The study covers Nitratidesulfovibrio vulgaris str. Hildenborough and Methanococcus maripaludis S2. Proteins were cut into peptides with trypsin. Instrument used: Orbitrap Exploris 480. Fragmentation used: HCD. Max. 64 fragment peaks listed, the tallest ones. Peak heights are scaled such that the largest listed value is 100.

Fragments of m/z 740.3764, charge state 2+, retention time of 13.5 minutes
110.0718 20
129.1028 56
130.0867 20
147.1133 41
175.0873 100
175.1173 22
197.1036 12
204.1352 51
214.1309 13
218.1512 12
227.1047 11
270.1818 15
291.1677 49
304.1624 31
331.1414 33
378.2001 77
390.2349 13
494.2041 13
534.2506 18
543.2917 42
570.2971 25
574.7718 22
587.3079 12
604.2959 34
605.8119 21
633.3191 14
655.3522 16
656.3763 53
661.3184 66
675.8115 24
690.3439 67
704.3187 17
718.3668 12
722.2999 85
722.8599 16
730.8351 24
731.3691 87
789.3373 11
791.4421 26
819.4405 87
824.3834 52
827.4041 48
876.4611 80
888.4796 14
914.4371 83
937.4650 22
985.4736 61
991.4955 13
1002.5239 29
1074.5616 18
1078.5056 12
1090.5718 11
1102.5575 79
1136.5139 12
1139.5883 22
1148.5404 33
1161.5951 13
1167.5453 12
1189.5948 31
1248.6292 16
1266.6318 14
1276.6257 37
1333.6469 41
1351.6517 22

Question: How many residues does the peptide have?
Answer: The peptide has 14 residues.

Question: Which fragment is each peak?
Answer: 147.11 (y1 +K); 204.14 (y2 +G); 291.17 (y3 +S); 378.20 (y4 +S); 604.30 (y6 +PE); 661.32 (y7 +G); 824.38 (y8 +Y); 937.47 (y9 +I); 1266.63 (y12 +VTE); 214.13 (b2 +GR); 543.29 (b5 +VTE); 656.38 (b6 +I); 819.44 (b7 +Y); 876.46 (b8 +G); 1102.56 (b10 +PE); 1189.59 (b11 +S); 1276.63 (b12 +S); 1333.65 (b13 +G); 129.10 (y1-H2O); 130.09 (y1-NH3); 197.10 (b2-NH3); 791.44 (a7); 1074.56 (a10); 1161.60 (a11); 1248.63 (a12); 731.37 (parent-H2O++); 227.10 (int PE)

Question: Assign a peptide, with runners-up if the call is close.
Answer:
* GRVTEIYGPESSGK	confident

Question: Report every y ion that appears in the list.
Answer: y1, y2, y3, y4, y6, y7, y8, y9 and y12.

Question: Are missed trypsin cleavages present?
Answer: The number of missed sites is 1: after R2.

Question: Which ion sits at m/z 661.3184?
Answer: The ion at m/z 661.3184 is y7, corresponding to the last 7 residues (GPESSGK), charge 1+.

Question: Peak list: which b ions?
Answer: b2, b5, b6, b7, b8, b10, b11, b12 and b13.